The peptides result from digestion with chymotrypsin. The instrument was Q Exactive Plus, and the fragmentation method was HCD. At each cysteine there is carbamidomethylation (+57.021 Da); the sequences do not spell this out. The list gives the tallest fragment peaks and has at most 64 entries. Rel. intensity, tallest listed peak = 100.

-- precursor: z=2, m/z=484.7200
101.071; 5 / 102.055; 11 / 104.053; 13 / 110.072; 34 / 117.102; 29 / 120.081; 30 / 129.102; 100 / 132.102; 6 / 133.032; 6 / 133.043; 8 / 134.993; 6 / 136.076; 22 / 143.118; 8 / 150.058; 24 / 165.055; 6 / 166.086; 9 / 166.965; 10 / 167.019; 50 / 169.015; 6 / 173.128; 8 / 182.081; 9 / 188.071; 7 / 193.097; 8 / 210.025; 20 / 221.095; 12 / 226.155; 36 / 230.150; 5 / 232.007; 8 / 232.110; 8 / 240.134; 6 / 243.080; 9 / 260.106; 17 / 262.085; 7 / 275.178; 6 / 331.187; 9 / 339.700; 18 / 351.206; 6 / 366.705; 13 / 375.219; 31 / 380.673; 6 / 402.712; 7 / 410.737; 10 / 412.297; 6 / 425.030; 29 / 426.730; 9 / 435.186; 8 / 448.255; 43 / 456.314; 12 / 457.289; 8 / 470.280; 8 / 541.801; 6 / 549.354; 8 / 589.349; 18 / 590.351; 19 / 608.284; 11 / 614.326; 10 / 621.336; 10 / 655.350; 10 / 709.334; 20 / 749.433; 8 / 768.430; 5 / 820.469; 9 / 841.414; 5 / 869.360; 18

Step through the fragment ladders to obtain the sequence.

The precursor at m/z 484.7200 with charge 2+ has a neutral mass of 967.425 Da.

We read the y series from the C-terminus, starting from water plus a proton (19.018):
y1 166.086: +147.068 = F
y3 351.206: +185.120 = maybe G + K; order not shown
y4 448.255: +97.049 = P
y5 608.284: +160.029 = C(+57.02)
y6 709.334: +101.050 = T
y7 869.360: +160.026 = C(+57.02)
Gap from the last y ion to MH+: 99.07 = V

What the steps support is VCTCP[185.120 Da]F; they leave the rest open.

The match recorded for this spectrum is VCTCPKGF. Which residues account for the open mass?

185.120: KG, 185.116 by calculation
The peptide's calculated mass is 967.426 Da.

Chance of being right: 0.99
Annotated peaks: {"immonium F": 120.08, "immonium C(cam)": 133.04, "y1": 166.09, "a2": 232.11, "b2": 260.11, "y3": 351.21, "y7^2": 435.19, "y4": 448.26, "y5": 608.28, "y6": 709.33, "y7": 869.36}